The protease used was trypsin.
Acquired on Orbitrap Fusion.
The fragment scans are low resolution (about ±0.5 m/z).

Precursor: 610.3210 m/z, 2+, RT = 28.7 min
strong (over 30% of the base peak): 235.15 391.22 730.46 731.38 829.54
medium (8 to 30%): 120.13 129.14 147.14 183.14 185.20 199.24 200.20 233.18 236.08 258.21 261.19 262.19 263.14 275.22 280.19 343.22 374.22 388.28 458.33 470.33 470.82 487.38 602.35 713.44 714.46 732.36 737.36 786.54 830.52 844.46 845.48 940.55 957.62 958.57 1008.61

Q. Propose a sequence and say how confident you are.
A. DFQVQDVLQK - very strong, 99%

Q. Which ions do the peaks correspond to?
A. 235.15 is a(2); 829.54 is y(7); 730.46 is y(6); 391.22 is b(3); 957.62 is y(8); 263.14 is b(2); 830.52 is y(7) isotope; 388.28 is y(3); 470.33 is y(4)-17 or y(8)-18(2+); 602.35 is y(5); 713.44 is y(6)-17; 120.13 is imm. F; 940.55 is y(8)-17; 147.14 is y(1); 129.14 is y(1)-18; 487.38 is y(4); 275.22 is y(2); 258.21 is y(2)-17; 374.22 is b(3)-17; 714.46 is y(6)-17 isotope

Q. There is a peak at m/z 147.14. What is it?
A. Ion y(1) is the peak at m/z 147.14: the last residue (K), charge 1+.

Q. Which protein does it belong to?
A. GTP-binding protein HSR1-related (Nmar_1534, A9A4X6), residues 182 to 191.

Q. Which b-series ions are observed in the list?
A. b2 and b3.

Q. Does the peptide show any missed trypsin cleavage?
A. Missed cleavages: none.